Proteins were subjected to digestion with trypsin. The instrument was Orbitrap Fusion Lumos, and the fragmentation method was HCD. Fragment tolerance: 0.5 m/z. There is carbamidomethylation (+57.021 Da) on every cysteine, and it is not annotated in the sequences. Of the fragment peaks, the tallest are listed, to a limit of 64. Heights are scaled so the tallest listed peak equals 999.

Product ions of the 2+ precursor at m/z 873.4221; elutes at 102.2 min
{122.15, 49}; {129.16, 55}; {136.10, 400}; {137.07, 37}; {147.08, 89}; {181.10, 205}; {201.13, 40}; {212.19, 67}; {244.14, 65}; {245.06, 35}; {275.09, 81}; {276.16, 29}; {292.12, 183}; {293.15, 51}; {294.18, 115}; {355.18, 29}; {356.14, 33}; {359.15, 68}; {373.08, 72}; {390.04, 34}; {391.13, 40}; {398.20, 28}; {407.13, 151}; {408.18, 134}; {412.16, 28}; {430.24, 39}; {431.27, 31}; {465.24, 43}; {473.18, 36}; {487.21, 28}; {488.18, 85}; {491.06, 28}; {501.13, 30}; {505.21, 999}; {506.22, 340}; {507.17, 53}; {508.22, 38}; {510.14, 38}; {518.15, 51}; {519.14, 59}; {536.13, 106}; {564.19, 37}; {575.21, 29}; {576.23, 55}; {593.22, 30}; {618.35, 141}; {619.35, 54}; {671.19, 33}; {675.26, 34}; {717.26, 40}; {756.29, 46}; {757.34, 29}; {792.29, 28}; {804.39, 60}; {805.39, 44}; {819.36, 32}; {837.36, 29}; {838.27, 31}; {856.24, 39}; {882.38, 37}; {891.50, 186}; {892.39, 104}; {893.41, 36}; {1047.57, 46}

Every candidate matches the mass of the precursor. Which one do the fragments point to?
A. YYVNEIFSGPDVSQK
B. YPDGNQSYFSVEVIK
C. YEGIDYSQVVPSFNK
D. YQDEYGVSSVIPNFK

Result: D, YQDEYGVSSVIPNFK. Matching b and y ions: 4 for A, 6 for B, 4 for C and 14 for D.

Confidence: very high, 99%
Fragment annotation: y1-H2O at 129.16, y1 at 147.08, b2-NH3 at 275.09, b2 at 292.12, y2 at 294.18, y3-NH3 at 391.13, b3 at 407.13, y3 at 408.18, y4-NH3 at 488.18, y4 at 505.21, y4 13C at 506.22, b4-H2O at 518.15, b4-NH3 at 519.14, b4 at 536.13, y5 at 618.35, y5 13C at 619.35, a5 at 671.19, y6 at 717.26, b6 at 756.29, y7 at 804.39, b7-H2O at 837.36, b7-NH3 at 838.27, y8 at 891.50, y8 13C at 892.39, y10 at 1047.57